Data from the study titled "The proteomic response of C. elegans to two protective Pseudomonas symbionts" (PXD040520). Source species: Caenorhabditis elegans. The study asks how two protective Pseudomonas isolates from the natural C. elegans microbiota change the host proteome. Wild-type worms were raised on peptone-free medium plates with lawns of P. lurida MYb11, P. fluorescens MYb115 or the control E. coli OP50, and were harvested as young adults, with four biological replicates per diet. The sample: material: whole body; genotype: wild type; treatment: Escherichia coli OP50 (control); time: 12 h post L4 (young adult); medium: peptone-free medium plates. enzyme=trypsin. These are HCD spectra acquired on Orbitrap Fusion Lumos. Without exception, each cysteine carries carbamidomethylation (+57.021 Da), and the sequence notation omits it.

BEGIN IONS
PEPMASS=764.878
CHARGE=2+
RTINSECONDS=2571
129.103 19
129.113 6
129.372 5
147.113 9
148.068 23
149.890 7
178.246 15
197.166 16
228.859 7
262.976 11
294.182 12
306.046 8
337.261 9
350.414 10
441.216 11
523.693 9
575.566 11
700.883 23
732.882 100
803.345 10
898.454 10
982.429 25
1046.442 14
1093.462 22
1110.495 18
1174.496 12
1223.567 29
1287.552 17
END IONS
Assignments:
m/z 129.103: y1-18
m/z 147.113: y1
m/z 294.182: y2
m/z 337.261: b3-18
m/z 441.216: y3
m/z 732.882: prec-64^2+
m/z 803.345: y7
m/z 982.429: y9-64
m/z 1046.442: y9
m/z 1110.495: y10-64
m/z 1174.496: y10
m/z 1223.567: y11-64
m/z 1287.552: y11
Interpretation: KIIQNEGM[+15.9949]SAM[+15.9949]FK [high, 99%]
Share of listed intensity explained: 61%
Backbone bonds with an ion: 7 of 12
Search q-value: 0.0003
Organism: Caenorhabditis elegans
Stretches of unproven order: K1-I2, N5-E6, G7-A10